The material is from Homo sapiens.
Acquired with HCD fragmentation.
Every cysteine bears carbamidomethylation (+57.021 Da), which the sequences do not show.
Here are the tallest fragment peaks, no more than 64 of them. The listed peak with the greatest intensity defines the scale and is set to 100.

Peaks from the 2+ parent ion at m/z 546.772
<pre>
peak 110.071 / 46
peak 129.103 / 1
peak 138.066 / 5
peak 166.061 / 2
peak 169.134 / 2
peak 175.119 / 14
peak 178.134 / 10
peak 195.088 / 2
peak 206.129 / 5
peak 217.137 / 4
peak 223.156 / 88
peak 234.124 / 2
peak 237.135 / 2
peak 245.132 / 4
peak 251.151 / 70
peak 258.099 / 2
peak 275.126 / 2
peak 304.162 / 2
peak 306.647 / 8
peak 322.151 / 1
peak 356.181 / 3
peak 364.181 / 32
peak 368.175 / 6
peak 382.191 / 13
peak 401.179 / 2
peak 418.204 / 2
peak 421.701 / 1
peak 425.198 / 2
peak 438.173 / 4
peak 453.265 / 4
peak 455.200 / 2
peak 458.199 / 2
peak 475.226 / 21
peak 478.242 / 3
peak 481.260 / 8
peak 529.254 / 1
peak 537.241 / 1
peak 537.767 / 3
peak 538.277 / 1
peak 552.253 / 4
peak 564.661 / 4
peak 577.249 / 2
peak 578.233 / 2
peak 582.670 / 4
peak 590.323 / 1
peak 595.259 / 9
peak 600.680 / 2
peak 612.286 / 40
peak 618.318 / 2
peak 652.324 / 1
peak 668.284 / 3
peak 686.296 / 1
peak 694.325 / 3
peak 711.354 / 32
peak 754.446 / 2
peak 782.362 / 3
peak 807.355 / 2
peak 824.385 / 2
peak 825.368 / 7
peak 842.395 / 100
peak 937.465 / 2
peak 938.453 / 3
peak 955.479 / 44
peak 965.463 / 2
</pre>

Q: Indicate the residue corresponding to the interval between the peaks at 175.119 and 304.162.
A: Peak-to-peak difference 129.043; matches glutamate (E), residue mass 129.043.

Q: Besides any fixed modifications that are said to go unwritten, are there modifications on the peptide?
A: No reportable modification.

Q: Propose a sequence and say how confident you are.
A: HLMVHGNER
P(correct): 99%
Close rivals: none close

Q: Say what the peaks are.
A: 175.119 y(1), 304.162 y(2), 418.204 y(3), 475.226 y(4), 612.286 y(5), 306.647 y(5)++, 711.354 y(6), 356.181 y(6)++, 842.395 y(7), 421.701 y(7)++, 955.479 y(8), 478.242 y(8)++, 251.151 b(2), 382.191 b(3), 481.260 b(4), 618.318 b(5), 401.179 y(3)-NH3, 458.199 y(4)-NH3, 595.259 y(5)-NH3, 694.325 y(6)-NH3, 824.385 y(7)-H2O, 825.368 y(7)-NH3, 937.465 y(8)-H2O, 938.453 y(8)-NH3, 364.181 b(3)-H2O, 223.156 a(2), 453.265 a(4), 590.323 a(5), 537.767 prec-H2O++, 195.088 int HG, 217.137 int LM-CO, 237.135 int VH, 245.132 int LM, 368.175 int MVH, 425.198 int MVHG, 438.173 int HGNE, 110.071 immonium H

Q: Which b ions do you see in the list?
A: b2, b3, b4 and b5.